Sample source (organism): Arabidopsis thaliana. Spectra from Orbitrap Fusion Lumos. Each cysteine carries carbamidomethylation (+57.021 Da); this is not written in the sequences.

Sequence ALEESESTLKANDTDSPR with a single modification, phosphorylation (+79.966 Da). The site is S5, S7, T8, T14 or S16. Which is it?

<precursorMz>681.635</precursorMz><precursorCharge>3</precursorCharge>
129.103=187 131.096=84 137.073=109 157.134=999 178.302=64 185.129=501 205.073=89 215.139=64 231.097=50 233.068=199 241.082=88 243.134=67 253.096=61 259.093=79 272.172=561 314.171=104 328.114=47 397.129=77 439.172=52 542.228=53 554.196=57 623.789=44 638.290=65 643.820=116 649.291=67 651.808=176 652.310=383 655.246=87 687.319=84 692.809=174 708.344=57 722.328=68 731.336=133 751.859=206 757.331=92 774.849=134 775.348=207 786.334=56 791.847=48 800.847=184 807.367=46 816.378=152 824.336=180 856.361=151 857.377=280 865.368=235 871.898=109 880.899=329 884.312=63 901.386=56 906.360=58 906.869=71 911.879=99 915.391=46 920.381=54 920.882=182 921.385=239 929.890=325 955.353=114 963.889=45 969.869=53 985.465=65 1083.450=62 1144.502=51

Localization to S16 is in line with y3+ at 439.172 and y4+ at 554.196; localization to T14 is not. y5+ at 655.246, y7+ at 884.312 and y8+ at 955.353 will fit S16 but will not fit T8. With the modification on S16 there is a fit to y11++ at 649.291, y5+ at 655.246 and y8+ at 955.353; with it on S7 there is not. Assigned site S16: ALEESESTLKANDTDS[Phospho]PR.

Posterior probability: 0.99
Peak labels:
ion	m/z
a2+	157.134
y2+	272.172
b2+	185.129
y16-H3PO4++	880.899
y16++	929.890
y8-H3PO4+	857.377
y16-NH3++	921.385
y15++	865.368
y14-H3PO4++	751.859
y14++	800.847
y16-H2O++	920.882
y12++	692.809
y15-H3PO4++	816.378
y15-H2O++	856.361
y12-H3PO4++	643.820
y8+	955.353
b3+	314.171
y13++	757.331
internal EE-H2O	241.082
y5+	655.246
internal EE	259.093
internal LE	243.134
y11++	649.291
y9-H3PO4+	985.465
internal TL	215.139
y7+	884.312
y9+	1083.450
y4+	554.196
y13-H3PO4++	708.344
y7-H3PO4+	786.334
y9++	542.228
y3+	439.172
internal EE-CO	231.097
y14-H2O++	791.847